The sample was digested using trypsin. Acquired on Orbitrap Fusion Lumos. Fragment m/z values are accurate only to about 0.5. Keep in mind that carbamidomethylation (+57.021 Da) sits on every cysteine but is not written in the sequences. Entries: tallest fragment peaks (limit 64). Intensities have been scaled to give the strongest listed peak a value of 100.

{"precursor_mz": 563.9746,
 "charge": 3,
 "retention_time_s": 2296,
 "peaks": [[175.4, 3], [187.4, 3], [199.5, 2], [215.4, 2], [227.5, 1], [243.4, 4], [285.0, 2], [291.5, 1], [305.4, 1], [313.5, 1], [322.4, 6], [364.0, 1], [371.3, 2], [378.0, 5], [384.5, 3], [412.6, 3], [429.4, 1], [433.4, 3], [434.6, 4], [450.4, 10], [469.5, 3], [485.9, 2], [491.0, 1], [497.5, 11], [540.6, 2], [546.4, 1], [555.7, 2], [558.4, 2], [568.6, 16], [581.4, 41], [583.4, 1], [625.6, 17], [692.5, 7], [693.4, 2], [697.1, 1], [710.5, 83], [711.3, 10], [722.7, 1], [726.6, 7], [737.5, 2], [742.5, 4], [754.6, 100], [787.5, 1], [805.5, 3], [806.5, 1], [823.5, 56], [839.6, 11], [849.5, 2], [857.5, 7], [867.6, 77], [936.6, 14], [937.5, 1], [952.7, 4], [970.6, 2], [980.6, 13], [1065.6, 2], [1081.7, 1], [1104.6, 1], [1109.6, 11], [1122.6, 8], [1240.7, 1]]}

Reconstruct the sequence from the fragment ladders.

Precursor: m/z 563.9746; charge: 3+; neutral mass: 1688.902 Da.

y-ion series, C-terminus onward, starting at 19.018 (water plus a proton):
y1 175.4: +156.4 = R
y2 322.4: +147.0 = F
y3 450.4: +128.0 = K/Q
y4 581.4: +131.0 = M
y5 710.5: +129.1 = E
y6 823.5: +113.0 = L/I
y7 936.6: +113.1 = L/I
y8 1065.6: +129.0 = E
y9 1122.6: +57.0 = G
The gap from the last y ion to the whole peptide (MH+) is 567.3, which corresponds to an open gap

Take a proton (1.007) as the start and read the b series from the N-terminus:
b ion 384.5: +383.5 = an open gap
b ion 497.5: +113.0 = L/I
b ion 568.6: +71.1 = A
b ion 625.6: +57.0 = G
b ion 754.6: +129.0 = E
b ion 867.6: +113.0 = L/I
b ion 980.6: +113.0 = L/I
b ion 1109.6: +129.0 = E

Putting the steps together: {383.5}LAGELLEM(K/Q)FR. This is not a full sequence. Read L as L or I.

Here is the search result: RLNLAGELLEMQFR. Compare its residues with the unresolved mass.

The gap of 383.5 is RLN, calculated 383.228.
Total: 1688.903 Da calculated, 1688.902 Da from the precursor.

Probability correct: 99%
Fragment annotation: 175.4 y1, 285.0 b5 2+, 322.4 y2, 378.0 b7 2+, 384.5 b3, 412.6 y6 2+, 433.4 y3-NH3, 434.6 b8 2+, 450.4 y3, 497.5 b4, 568.6 b5, 581.4 y4, 625.6 b6, 692.5 y5-H2O, 710.5 y5, 754.6 b7, 805.5 y6-H2O, 806.5 y6-H2O M+1, 823.5 y6, 839.6 a8, 867.6 b8, 936.6 y7, 937.5 y7 M+1, 980.6 b9, 1065.6 y8, 1109.6 b10, 1122.6 y9